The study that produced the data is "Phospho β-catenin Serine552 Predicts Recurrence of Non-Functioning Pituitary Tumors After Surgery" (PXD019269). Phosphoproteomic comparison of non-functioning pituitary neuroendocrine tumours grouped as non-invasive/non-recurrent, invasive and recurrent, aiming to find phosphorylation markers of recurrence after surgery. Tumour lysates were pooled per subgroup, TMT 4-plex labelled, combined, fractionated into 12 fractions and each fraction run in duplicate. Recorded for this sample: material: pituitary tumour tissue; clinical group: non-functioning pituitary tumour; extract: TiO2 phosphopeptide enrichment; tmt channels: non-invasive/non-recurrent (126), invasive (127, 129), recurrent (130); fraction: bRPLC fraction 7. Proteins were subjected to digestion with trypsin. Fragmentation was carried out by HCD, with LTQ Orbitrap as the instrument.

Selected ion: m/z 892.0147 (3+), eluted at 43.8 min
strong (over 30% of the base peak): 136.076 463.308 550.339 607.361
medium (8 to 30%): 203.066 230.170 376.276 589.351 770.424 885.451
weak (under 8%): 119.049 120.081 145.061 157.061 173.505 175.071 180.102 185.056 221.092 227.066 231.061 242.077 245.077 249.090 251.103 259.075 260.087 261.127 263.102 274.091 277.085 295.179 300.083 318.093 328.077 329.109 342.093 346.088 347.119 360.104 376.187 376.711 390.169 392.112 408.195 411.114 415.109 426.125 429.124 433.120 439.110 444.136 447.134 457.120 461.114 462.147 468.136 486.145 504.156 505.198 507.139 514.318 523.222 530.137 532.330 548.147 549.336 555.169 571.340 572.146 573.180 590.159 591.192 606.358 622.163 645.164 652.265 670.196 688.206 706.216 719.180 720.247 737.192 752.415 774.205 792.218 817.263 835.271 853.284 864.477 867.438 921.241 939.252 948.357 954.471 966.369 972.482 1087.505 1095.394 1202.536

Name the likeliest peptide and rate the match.
DSGSDEDFLM[Oxidation]EDDDDSDYGSSK[TMT6plex]
Estimated confidence: 99%

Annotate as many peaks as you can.
120.081 [F immonium]; 136.076 [Y immonium]; 145.061 [internal-SG]; 175.071 [a2]; 185.056 [b2-18]; 203.066 [b2]; 221.092 [internal-YG]; 227.066 [internal-DE-18]; 230.170 [tag ion]; 231.061 [internal-DD]; 242.077 [b3-18]; 245.077 [internal-DE]; 249.090 [internal-M[Oxidation]E-28]; 259.075 [internal-M[Oxidation]E-18]; 260.087 [b3]; 261.127 [internal-LM[Oxidation]]; 263.102 [internal-DF]; 277.085 [internal-M[Oxidation]E]; 295.179 [y4-18^2]; 300.083 [internal-DDS-18]; 318.093 [internal-DDS]; 329.109 [b4-18]; 342.093 [internal-DED-18]; 346.088 [internal-DDD]; 347.119 [b4]; 360.104 [internal-DED]; 376.187 [internal-DFL]; 376.276 [y1]; 376.711 [y5-18^2]; 390.169 [internal-LM[Oxidation]E]; 392.112 [internal-M[Oxidation]ED]; 408.195 [internal-FLM[Oxidation]]; 433.120 [internal-DDDS]; 444.136 [b5-18]; 447.134 [internal-SDED]; 461.114 [internal-DDDD]; 462.147 [b5]; 463.308 [y2]; 505.198 [internal-LM[Oxidation]ED]; 507.139 [internal-M[Oxidation]EDD]; 523.222 [internal-DFLM[Oxidation]]; 532.330 [y3-18]; 550.339 [y3]; 573.180 [b6-18]; 589.351 [y4-18]; 591.192 [b6]; 607.361 [y4]; 688.206 [b7-18]; 706.216 [b7]; 752.415 [y5-18]; 770.424 [y5]; 835.271 [b8-18]; 853.284 [b8]; 867.438 [y6-18]; 885.451 [y6]; 948.357 [b9-18]; 954.471 [y7-18]; 966.369 [b9]; 972.482 [y7]; 1087.505 [y8]; 1095.394 [b10-18]; 1202.536 [y9]

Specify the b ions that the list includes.
b2, b3, b4, b5, b6, b7, b8 and b9.

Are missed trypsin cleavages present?
None were missed.